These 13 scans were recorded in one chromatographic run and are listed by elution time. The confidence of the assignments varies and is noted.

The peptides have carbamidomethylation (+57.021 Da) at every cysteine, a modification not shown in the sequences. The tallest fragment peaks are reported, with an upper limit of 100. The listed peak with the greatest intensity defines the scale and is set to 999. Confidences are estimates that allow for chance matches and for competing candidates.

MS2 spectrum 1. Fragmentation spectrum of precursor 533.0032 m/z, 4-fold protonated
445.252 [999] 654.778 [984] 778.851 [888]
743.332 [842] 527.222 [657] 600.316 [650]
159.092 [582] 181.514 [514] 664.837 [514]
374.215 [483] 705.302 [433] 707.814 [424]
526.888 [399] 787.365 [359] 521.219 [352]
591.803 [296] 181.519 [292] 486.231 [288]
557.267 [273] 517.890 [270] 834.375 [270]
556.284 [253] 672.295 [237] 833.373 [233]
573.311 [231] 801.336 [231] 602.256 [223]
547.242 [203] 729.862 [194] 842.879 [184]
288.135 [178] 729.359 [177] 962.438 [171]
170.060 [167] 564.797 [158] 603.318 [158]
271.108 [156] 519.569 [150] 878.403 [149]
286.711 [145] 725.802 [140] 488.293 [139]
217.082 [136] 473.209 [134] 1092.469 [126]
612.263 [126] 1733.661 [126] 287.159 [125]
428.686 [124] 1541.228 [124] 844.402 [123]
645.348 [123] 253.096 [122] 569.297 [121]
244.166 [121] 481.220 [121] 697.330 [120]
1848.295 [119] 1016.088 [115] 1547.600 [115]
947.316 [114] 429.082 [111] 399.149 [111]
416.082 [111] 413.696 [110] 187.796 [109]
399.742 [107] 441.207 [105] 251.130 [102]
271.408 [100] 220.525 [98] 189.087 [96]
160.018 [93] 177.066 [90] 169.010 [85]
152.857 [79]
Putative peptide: KGGGADADEEAARGEAAQAAQR (secure)
Intensity explained: 42%
Bond coverage: 11 of 21
Organism: Chlamydomonas reinhardtii
Fragment matches: [(287.159, "y5^2"), (374.215, "y3"), (445.252, "y4"), (486.231, "b6"), (519.569, "b17^3"), (556.284, "y5-NH3"), (557.267, "b7"), (564.797, "y11^2"), (573.311, "y5"), (591.803, "y12-NH3^2"), (600.316, "y12^2"), (664.837, "y13^2"), (672.295, "b8"), (707.814, "b15^2"), (729.359, "y14^2"), (729.862, "y14^2 isotope"), (743.332, "b16^2"), (778.851, "b17^2"), (801.336, "b9"), (842.879, "b18^2"), (878.403, "b19^2")]

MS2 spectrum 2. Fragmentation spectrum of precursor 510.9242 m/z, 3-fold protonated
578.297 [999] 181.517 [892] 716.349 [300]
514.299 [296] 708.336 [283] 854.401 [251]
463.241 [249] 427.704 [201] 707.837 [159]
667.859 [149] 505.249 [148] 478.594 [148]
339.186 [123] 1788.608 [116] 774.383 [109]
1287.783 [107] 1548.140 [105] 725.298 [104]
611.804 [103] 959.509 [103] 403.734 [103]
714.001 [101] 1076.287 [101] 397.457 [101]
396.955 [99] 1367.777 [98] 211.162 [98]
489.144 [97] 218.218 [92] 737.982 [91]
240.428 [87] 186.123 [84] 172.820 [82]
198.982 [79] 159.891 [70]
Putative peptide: VDKAGPGDNVGM(ox)NIK (uncertain)
Fragment matches: [(339.186, "y6^2"), (427.704, "b9^2"), (505.249, "p-NH3^3"), (514.299, "y5-CH4SO"), (578.297, "y5"), (707.837, "y14-NH3^2"), (716.349, "y14^2"), (774.383, "y7-NH3"), (854.401, "b9")]

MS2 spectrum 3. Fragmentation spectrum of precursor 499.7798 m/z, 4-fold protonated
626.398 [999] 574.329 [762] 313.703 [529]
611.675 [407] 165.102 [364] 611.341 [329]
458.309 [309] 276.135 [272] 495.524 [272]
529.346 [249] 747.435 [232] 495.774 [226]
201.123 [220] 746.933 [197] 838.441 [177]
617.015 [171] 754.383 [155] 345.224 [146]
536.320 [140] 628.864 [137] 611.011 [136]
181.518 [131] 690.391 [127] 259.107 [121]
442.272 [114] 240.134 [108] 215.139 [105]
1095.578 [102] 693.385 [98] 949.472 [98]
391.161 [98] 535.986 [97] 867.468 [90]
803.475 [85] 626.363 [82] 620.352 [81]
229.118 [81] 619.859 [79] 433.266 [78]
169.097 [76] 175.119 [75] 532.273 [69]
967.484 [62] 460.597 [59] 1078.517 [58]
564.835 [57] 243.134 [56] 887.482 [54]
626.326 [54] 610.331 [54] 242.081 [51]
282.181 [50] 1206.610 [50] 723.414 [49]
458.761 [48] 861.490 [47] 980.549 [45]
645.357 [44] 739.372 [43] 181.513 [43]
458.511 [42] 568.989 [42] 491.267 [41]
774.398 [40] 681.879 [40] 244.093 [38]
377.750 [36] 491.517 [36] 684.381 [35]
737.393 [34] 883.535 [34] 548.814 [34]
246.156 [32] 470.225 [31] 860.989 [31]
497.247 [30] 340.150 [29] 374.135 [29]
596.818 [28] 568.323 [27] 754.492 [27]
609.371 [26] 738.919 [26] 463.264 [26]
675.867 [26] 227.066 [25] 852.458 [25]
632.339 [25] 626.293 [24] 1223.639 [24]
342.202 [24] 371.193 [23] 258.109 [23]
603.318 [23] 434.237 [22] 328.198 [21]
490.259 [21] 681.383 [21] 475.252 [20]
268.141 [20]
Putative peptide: FQDLLQRPDEKPALVAR (secure)
Intensity explained: 61%
Bond coverage: 14 of 16
Organism: Chlamydomonas reinhardtii
Fragment matches: [(169.097, "int. PA"), (175.119, "y1"), (201.123, "int. DL-CO"), (229.118, "int. DL"), (244.093, "int. QD"), (246.156, "y2"), (259.107, "b2-NH3"), (276.135, "b2"), (282.181, "int. PAL"), (313.703, "y6^2"), (328.198, "y3-NH3"), (342.202, "int. DLL"), (345.224, "y3"), (374.135, "b3-NH3"), (377.750, "y7^2"), (391.161, "b3"), (433.266, "y8-H2O^2"), (442.272, "y8^2"), (458.309, "y4"), (460.597, "y12^3"), (470.225, "int. PDEK"), (495.524, "p-NH3^4"), (495.774, "p-NH3^4 isotope"), (497.247, "int. QRPD"), (529.346, "y5"), (535.986, "y14^3"), (536.320, "y14^3 isotope"), (574.329, "y15^3"), (609.371, "y6-NH3"), (617.015, "y16^3"), (626.363, "y11^2"), (626.398, "y6"), (681.383, "y12-H2O^2"), (681.879, "y12-NH3^2"), (690.391, "y12^2"), (746.933, "y13^2"), (747.435, "y13^2 isotope"), (754.492, "y7"), (803.475, "y14^2"), (860.989, "y15^2"), (861.490, "y15^2 isotope"), (867.468, "b15-NH3^2"), (883.535, "y8")]

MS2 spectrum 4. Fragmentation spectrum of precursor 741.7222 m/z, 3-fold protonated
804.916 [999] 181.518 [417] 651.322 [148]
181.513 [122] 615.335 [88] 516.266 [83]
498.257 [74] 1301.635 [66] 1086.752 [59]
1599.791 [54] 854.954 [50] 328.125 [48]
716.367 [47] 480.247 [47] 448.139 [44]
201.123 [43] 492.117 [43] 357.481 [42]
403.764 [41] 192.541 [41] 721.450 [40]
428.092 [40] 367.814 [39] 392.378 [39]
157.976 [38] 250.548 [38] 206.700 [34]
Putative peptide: TVDSLVPPLPPQPPSHQNSGR (uncertain)
Fragment matches: [(201.123, "b2"), (498.257, "b5-H2O"), (516.266, "b5"), (615.335, "b6"), (651.322, "y12^2"), (804.916, "y15^2"), (1301.635, "y12")]

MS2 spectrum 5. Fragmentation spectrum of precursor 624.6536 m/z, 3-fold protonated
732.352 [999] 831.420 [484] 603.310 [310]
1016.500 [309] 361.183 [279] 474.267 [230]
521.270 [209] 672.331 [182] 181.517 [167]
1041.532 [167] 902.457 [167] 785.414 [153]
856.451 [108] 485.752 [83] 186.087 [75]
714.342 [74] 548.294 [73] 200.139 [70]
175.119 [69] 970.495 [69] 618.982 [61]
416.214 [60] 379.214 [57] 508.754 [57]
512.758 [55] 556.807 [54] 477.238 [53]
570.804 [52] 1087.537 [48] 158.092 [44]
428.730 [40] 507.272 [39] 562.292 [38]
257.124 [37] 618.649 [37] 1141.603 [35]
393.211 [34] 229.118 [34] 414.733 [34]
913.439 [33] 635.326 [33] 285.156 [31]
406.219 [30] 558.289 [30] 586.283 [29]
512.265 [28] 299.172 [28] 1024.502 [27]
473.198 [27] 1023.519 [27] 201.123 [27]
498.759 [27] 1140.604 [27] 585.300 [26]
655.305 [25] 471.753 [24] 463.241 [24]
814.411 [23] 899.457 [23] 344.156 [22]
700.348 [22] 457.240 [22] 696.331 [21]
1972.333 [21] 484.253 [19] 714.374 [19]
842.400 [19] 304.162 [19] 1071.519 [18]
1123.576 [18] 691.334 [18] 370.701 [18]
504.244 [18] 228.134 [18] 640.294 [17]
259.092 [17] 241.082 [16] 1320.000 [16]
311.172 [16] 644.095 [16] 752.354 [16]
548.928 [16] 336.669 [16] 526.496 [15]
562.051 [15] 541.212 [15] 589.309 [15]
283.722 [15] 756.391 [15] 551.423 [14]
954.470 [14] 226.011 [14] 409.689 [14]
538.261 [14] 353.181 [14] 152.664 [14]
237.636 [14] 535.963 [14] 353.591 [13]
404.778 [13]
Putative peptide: AKTGEANLANAVEELGER (secure)
Intensity explained: 82%
Bond coverage: 13 of 17
Organism: Chlamydomonas reinhardtii
Fragment matches: [(158.092, "y1-NH3"), (175.119, "y1"), (186.087, "int. AN"), (200.139, "b2"), (201.123, "int. VE-CO"), (228.134, "int. NL"), (229.118, "int. VE"), (237.636, "y4^2"), (241.082, "int. EE-H2O"), (257.124, "int. ANA"), (259.092, "int. EE"), (285.156, "int. NAV"), (299.172, "int. ANL"), (304.162, "y2"), (336.669, "b7^2"), (344.156, "y3-NH3"), (361.183, "y3"), (393.211, "b8^2"), (416.214, "y7^2"), (428.730, "b9^2"), (457.240, "y4-NH3"), (474.267, "y4"), (477.238, "b10-NH3^2"), (485.752, "b10^2"), (508.754, "y9^2"), (512.265, "b11-H2O^2"), (512.758, "b11-NH3^2"), (521.270, "b11^2"), (558.289, "b6"), (562.292, "b12-NH3^2"), (570.804, "b12^2"), (585.300, "y5-H2O"), (586.283, "y5-NH3"), (603.310, "y5"), (618.649, "p-H2O^3"), (618.982, "p-NH3^3"), (635.326, "b13^2"), (655.305, "b7-NH3"), (672.331, "b7"), (691.334, "b14-NH3^2"), (714.342, "y6-H2O"), (732.352, "y6"), (756.391, "b15^2"), (785.414, "b8"), (831.420, "y7"), (856.451, "b9"), (902.457, "y8"), (970.495, "b10"), (1016.500, "y9"), (1023.519, "b11-H2O"), (1024.502, "b11-NH3"), (1041.532, "b11"), (1087.537, "y10"), (1123.576, "b12-NH3"), (1140.604, "b12"), (1141.603, "b12 isotope")]

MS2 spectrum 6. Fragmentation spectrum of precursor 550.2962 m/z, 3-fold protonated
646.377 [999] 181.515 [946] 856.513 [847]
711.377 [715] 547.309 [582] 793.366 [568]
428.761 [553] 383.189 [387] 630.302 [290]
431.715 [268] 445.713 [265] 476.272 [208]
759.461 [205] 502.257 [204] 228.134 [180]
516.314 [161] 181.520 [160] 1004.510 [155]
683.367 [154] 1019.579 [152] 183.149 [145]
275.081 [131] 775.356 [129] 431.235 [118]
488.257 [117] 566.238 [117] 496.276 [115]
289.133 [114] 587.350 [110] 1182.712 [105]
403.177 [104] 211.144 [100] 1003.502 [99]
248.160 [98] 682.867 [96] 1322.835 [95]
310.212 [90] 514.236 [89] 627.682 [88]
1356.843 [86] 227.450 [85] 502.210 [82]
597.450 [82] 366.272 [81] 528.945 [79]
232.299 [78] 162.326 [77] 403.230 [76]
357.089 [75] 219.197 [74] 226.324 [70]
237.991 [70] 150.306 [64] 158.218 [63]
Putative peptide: GGLGGCKYPLVADLTK (secure)
Intensity explained: 65%
Bond coverage: 10 of 15
Organism: Chlamydomonas reinhardtii
Fragment matches: [(183.149, "int. PL-CO"), (211.144, "int. PL"), (228.134, "b3"), (248.160, "y2"), (275.081, "int. GGC"), (289.133, "int. CK"), (310.212, "int. PLV"), (403.177, "int. GGCK"), (428.761, "y8^2"), (445.713, "b9^2"), (476.272, "y4"), (496.276, "int. PLVAD"), (502.210, "b6"), (502.257, "b10^2"), (547.309, "y5"), (630.302, "b7"), (646.377, "y6"), (682.867, "y12^2"), (683.367, "y12^2 isotope"), (711.377, "y13^2"), (759.461, "y7"), (775.356, "b8-H2O"), (793.366, "b8"), (856.513, "y8"), (1003.502, "b10"), (1019.579, "y9")]

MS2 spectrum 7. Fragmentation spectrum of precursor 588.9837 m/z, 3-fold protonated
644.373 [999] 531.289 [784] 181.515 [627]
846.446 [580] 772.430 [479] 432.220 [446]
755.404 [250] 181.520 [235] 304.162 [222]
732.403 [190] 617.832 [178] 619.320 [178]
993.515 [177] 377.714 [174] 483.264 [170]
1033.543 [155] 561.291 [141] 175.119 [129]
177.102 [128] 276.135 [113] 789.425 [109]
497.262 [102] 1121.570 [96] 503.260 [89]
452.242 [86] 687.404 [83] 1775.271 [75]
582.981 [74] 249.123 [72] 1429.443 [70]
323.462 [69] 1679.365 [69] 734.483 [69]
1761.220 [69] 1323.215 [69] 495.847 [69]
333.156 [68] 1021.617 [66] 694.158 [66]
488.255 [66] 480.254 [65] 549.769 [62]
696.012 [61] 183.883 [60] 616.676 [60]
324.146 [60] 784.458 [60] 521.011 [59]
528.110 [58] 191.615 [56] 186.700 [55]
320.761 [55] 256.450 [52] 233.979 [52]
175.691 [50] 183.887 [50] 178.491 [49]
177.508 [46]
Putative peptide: KQFGSALGGFQLVQER (secure)
Intensity explained: 65%
Bond coverage: 10 of 15
Organism: Chlamydomonas reinhardtii
Fragment matches: [(175.119, "y1"), (276.135, "int. QF"), (304.162, "y2"), (333.156, "int. QFG"), (377.714, "y6-H2O^2"), (432.220, "y3"), (480.254, "y8-NH3^2"), (488.255, "b10-H2O^2"), (497.262, "b10^2"), (531.289, "y4"), (561.291, "b11^2"), (582.981, "p-H2O^3"), (617.832, "b12^2"), (619.320, "b6"), (644.373, "y5"), (732.403, "b7"), (755.404, "y6-NH3"), (772.430, "y6"), (789.425, "b8"), (846.446, "b9"), (993.515, "b10"), (1033.543, "y9"), (1121.570, "b11")]

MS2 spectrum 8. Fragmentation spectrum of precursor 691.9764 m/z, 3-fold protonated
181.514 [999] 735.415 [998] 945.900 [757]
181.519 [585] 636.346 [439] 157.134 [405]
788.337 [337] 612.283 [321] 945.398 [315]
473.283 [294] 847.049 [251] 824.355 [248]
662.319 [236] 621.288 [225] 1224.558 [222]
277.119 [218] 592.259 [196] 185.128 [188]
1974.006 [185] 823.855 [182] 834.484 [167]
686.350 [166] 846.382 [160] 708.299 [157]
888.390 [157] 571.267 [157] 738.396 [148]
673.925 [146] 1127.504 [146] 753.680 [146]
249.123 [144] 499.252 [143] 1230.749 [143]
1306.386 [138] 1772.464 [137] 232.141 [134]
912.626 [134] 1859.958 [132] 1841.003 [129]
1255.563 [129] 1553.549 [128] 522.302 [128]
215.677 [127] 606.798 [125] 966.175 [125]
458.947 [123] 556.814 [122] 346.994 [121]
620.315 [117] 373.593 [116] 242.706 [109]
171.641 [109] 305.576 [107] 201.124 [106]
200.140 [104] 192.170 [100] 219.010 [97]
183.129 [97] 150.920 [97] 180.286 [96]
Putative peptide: AIDQAGCDWVHIDVM(ox)DGR (probable)
Intensity explained: 18%
Bond coverage: 6 of 17
Organism: Chlamydomonas reinhardtii
Fragment matches: [(157.134, "a2"), (185.128, "b2"), (232.141, "y2"), (499.252, "b5"), (592.259, "y15^3"), (708.299, "y6"), (788.337, "y13^2"), (823.855, "y14^2"), (824.355, "y14^2 isotope"), (945.398, "y16^2")]

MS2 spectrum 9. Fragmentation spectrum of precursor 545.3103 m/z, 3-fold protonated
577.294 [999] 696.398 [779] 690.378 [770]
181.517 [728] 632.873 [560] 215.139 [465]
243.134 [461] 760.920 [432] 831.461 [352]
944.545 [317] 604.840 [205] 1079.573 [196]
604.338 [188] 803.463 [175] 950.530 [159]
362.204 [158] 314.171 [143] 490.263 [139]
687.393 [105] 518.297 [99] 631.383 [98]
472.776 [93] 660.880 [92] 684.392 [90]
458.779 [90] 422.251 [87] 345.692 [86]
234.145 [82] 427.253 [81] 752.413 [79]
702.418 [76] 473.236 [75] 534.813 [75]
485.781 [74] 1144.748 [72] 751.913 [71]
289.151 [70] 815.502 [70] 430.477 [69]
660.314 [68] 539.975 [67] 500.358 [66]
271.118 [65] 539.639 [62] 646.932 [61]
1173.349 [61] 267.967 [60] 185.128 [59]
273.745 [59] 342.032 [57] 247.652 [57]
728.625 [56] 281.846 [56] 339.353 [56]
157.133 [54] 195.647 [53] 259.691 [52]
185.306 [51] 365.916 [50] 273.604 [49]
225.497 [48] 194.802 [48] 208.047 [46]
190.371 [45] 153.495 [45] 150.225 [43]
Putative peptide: IEALKEFILSQGASK (secure)
Intensity explained: 69%
Bond coverage: 12 of 14
Organism: Chlamydomonas reinhardtii
Fragment matches: [(157.133, "int. AL-CO"), (185.128, "int. AL"), (215.139, "a2"), (234.145, "y2"), (243.134, "b2"), (289.151, "y6^2"), (314.171, "b3"), (345.692, "y7^2"), (362.204, "y4"), (427.253, "b4"), (472.776, "b8^2"), (473.236, "y5-NH3"), (490.263, "y5"), (518.297, "int. LKEF"), (539.639, "p-NH3^3"), (539.975, "p-NH3^3 isotope"), (577.294, "y6"), (604.338, "y11^2"), (604.840, "y11^2 isotope"), (660.880, "y12^2"), (684.392, "b6"), (687.393, "y13-H2O^2"), (690.378, "y7"), (696.398, "y13^2"), (751.913, "y14-H2O^2"), (752.413, "y14-NH3^2"), (760.920, "y14^2"), (803.463, "y8"), (831.461, "b7"), (944.545, "b8"), (950.530, "y9"), (1079.573, "y10")]

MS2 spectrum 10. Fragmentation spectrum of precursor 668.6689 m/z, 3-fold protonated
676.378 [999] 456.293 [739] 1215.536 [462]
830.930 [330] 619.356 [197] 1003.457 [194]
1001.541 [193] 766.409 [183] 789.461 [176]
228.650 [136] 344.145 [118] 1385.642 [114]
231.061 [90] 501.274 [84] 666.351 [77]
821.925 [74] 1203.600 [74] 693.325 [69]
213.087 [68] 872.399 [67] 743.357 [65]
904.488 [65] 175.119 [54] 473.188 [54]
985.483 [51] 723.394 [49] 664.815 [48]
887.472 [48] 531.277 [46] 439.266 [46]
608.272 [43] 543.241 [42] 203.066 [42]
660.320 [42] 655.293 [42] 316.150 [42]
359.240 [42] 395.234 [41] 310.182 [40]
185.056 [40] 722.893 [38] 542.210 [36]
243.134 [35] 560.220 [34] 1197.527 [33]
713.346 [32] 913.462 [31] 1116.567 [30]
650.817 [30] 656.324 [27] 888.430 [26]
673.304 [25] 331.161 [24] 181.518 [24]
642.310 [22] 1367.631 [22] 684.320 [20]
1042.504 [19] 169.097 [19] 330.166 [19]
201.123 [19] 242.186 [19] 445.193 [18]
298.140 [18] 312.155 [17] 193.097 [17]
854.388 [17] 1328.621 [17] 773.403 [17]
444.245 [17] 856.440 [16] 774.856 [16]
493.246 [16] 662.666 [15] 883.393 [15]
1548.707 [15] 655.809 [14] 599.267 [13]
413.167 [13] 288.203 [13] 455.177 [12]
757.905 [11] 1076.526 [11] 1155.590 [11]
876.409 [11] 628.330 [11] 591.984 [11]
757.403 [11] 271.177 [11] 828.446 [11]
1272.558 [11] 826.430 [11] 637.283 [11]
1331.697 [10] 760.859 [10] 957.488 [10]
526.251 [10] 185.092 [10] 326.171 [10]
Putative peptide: DDIESLKSDPDIGYPAIR (secure)
Intensity explained: 88%
Bond coverage: 16 of 17
Organism: Chlamydomonas reinhardtii
Fragment matches: [(169.097, "int. PA"), (175.119, "y1"), (185.092, "int. DP-CO"), (201.123, "int. SL"), (203.066, "a2"), (213.087, "int. DP"), (228.650, "y4^2"), (231.061, "b2"), (242.186, "int. LK"), (243.134, "int. IE"), (271.177, "y2-NH3"), (288.203, "y2"), (310.182, "y5^2"), (312.155, "int. IES-H2O"), (316.150, "a3"), (326.171, "int. PDI"), (330.166, "int. IES"), (331.161, "int. KSD"), (344.145, "b3"), (359.240, "y3"), (395.234, "y7^2"), (439.266, "y4-NH3"), (444.245, "int. LKSD"), (445.193, "a4"), (455.177, "b4-H2O"), (456.293, "y4"), (473.188, "b4"), (501.274, "y9^2"), (542.210, "b5-H2O"), (560.220, "b5"), (591.984, "y16^3"), (599.267, "b11-H2O^2"), (608.272, "b11^2"), (619.356, "y5"), (655.293, "b6-H2O"), (655.809, "b12-H2O^2"), (662.666, "p-H2O^3"), (664.815, "b12^2"), (666.351, "y12^2"), (673.304, "b6"), (676.378, "y6"), (684.320, "b13-H2O^2"), (693.325, "b13^2"), (722.893, "y13^2"), (723.394, "y13^2 isotope"), (757.403, "y14-H2O^2"), (757.905, "y14-H2O^2 isotope"), (766.409, "y14^2"), (774.856, "b14^2"), (789.461, "y7"), (821.925, "y15-H2O^2"), (830.930, "y15^2"), (887.472, "y16^2"), (888.430, "b8"), (904.488, "y8"), (1001.541, "y9"), (1003.457, "b9"), (1116.567, "y10"), (1197.527, "b11-H2O"), (1203.600, "y11"), (1215.536, "b11"), (1328.621, "b12"), (1331.697, "y12"), (1367.631, "b13-H2O"), (1385.642, "b13"), (1548.707, "b14")]

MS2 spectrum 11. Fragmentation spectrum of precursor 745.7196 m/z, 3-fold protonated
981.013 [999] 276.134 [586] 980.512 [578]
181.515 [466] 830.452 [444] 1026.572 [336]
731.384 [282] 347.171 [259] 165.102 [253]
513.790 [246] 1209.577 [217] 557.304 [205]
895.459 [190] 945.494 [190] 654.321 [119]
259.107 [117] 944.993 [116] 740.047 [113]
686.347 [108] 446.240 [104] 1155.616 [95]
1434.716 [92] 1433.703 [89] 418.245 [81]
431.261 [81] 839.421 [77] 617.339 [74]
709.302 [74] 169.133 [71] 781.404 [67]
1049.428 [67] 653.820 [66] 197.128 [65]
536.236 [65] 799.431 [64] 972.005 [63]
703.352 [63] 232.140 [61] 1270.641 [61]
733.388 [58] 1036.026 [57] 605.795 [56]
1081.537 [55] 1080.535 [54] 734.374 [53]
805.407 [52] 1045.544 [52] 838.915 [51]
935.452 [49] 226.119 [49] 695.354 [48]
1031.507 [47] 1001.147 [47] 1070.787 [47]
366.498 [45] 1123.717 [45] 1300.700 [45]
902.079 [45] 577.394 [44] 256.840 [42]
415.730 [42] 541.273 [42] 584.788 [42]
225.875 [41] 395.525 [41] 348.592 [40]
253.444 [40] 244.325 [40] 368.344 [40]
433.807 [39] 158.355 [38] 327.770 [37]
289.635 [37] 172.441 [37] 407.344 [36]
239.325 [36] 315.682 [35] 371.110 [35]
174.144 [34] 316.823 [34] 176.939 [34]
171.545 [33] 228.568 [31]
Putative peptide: FQAVLDKYDEPVVNWNAVK (secure)
Intensity explained: 67%
Bond coverage: 14 of 18
Organism: Chlamydomonas reinhardtii
Fragment matches: [(169.133, "int. PV-CO"), (197.128, "int. PV"), (259.107, "b2-NH3"), (276.134, "b2"), (347.171, "b3"), (415.730, "y7^2"), (418.245, "a4"), (431.261, "y4"), (446.240, "b4"), (513.790, "y9^2"), (536.236, "int. KYDE"), (617.339, "y5"), (653.820, "b11^2"), (703.352, "b12^2"), (731.384, "y6"), (740.047, "p-NH3^3"), (781.404, "y13^2"), (830.452, "y7"), (838.915, "y14^2"), (839.421, "y14^2 isotope"), (895.459, "y15^2"), (944.993, "y16^2"), (945.494, "y16^2 isotope"), (972.005, "y17-NH3^2"), (980.512, "y17^2"), (981.013, "y17^2 isotope"), (1026.572, "y9"), (1036.026, "b18-H2O^2"), (1080.535, "b9"), (1081.537, "b9 isotope"), (1155.616, "y10"), (1209.577, "b10"), (1270.641, "y11"), (1433.703, "y12"), (1434.716, "y12 isotope")]

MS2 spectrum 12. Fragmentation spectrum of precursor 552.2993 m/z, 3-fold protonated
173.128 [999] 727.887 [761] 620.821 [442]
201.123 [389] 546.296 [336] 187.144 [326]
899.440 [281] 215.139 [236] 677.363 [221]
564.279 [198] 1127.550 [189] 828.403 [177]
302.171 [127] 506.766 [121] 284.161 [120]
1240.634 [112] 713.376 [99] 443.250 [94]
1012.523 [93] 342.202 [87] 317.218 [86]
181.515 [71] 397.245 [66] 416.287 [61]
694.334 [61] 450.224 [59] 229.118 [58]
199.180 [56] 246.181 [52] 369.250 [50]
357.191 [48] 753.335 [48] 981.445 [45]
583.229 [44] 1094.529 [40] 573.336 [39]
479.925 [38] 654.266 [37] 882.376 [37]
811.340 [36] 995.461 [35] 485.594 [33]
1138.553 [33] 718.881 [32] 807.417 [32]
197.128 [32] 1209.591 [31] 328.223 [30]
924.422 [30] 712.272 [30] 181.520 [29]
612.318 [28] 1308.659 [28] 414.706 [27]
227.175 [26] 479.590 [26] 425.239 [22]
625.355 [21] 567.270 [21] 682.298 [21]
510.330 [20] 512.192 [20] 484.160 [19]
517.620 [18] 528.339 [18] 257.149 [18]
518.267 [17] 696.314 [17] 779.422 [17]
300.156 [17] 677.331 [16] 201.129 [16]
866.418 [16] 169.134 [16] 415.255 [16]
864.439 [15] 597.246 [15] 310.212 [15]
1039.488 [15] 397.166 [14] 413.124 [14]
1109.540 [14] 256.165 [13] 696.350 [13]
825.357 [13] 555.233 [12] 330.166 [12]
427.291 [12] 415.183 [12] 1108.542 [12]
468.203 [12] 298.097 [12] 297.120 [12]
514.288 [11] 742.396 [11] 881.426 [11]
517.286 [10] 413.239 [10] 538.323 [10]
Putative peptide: SLTLLDLADCHVAVK (secure)
Intensity explained: 84%
Bond coverage: 11 of 14
Organism: Chlamydomonas reinhardtii
Fragment matches: [(173.128, "a2"), (187.144, "int. LT-CO"), (197.128, "int. LT-H2O"), (199.180, "int. LL-CO"), (201.123, "b2"), (215.139, "int. LT"), (227.175, "int. LL"), (229.118, "int. LD"), (246.181, "y2"), (284.161, "b3-H2O"), (298.097, "int. CH"), (300.156, "int. DLA"), (302.171, "b3"), (310.212, "int. LTL-H2O"), (317.218, "y3"), (328.223, "int. LTL"), (342.202, "int. LLD"), (357.191, "y6^2"), (397.166, "int. CHV"), (397.245, "b4-H2O"), (413.124, "int. DCH"), (413.239, "int. LDLA"), (414.706, "y7^2"), (415.183, "int. DLAD"), (415.255, "b4"), (416.287, "y4"), (443.250, "int. TLLD"), (450.224, "y8^2"), (468.203, "int. CHVA"), (484.160, "int. ADCH"), (485.594, "y13^3"), (506.766, "y9^2"), (510.330, "b5-H2O"), (512.192, "int. DCHV"), (528.339, "b5"), (546.296, "p-H2O^3"), (564.279, "y10^2"), (620.821, "y11^2"), (625.355, "b6-H2O"), (677.363, "y12^2"), (696.350, "y6-NH3"), (713.376, "y6"), (718.881, "y13-H2O^2"), (727.887, "y13^2"), (828.403, "y7"), (881.426, "y8-H2O"), (899.440, "y8"), (1012.523, "y9"), (1109.540, "y10-H2O"), (1127.550, "y10"), (1240.634, "y11")]

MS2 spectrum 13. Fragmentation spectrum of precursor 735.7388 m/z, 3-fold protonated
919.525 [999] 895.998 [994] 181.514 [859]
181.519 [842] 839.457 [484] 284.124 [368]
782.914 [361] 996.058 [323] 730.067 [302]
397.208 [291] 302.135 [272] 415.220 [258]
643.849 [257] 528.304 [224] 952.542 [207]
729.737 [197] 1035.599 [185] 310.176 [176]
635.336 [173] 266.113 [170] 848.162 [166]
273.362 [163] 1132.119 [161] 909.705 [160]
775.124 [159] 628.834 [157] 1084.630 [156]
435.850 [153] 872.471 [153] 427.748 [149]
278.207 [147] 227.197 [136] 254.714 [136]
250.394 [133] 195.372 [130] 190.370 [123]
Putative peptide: (ac)-ATSLLLNSGHHIPSVGLGVYK (probable)
Intensity explained: 57%
Bond coverage: 7 of 20
Organism: Chlamydomonas reinhardtii
Fragment matches: [(284.124, "b3-H2O"), (302.135, "b3"), (310.176, "y2"), (397.208, "b4-H2O"), (415.220, "b4"), (528.304, "b5"), (635.336, "b12-NH3^2"), (643.849, "b12^2"), (729.737, "p-H2O^3"), (730.067, "p-NH3^3"), (782.914, "y15^2"), (839.457, "y16^2"), (895.998, "y17^2"), (919.525, "y9"), (952.542, "y18^2"), (996.058, "y19^2")]

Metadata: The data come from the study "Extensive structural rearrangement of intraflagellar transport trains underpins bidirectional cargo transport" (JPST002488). Biological source: Chlamydomonas reinhardtii. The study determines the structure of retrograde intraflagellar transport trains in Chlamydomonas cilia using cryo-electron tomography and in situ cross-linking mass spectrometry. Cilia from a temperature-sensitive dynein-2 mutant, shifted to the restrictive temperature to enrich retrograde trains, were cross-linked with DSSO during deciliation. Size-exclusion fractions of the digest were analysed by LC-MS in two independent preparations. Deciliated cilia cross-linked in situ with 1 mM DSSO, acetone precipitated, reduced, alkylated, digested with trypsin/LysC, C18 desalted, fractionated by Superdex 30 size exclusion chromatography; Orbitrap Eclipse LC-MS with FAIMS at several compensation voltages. The sample: strain: CC-4422 (dhc1b-3, mt+); genotype: dhc1b-3 temperature-sensitive dynein-2 heavy chain mutant; material: cilia; treatment: 34 °C for 10 hours, in situ DSSO cross-linking; medium: Tris-acetate-phosphate (TAP); extract: DSSO cross-linked peptides, size exclusion chromatography fraction; fraction: SEC C4. Digestion enzyme: trypsin. Instrument for these spectra: Orbitrap Eclipse.